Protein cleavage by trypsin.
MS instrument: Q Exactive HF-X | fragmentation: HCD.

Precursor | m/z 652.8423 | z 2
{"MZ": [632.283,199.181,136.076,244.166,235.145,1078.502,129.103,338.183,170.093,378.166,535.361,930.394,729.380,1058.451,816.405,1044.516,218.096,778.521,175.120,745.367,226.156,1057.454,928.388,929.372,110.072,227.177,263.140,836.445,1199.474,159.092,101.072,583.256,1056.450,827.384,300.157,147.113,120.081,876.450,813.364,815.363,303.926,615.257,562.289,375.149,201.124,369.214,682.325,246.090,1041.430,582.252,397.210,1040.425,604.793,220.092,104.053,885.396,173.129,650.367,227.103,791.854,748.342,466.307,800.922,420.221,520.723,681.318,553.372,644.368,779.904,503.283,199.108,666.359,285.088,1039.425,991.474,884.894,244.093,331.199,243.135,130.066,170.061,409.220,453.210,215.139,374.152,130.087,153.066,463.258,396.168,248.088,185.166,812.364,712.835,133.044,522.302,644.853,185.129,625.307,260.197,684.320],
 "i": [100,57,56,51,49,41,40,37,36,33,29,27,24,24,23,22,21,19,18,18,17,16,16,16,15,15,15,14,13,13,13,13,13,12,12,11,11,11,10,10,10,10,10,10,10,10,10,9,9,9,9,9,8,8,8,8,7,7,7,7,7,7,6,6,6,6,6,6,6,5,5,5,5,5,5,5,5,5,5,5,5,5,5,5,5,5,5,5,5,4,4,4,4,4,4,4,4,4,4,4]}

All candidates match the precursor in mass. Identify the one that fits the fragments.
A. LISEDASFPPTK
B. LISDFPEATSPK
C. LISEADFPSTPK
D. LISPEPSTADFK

Choice B (LISDFPEATSPK).

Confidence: confident, 99%
What each peak is: 120.081 [imm. F], 129.103 [y1-18], 130.087 [y1-17], 147.113 [y1], 199.181 [a2], 226.156 [y2-18], 227.177 [b2], 244.166 [y2], 331.199 [y3], 503.283 [y5], 729.380 [y7], 876.450 [y8], 991.474 [y9], 1078.502 [y10]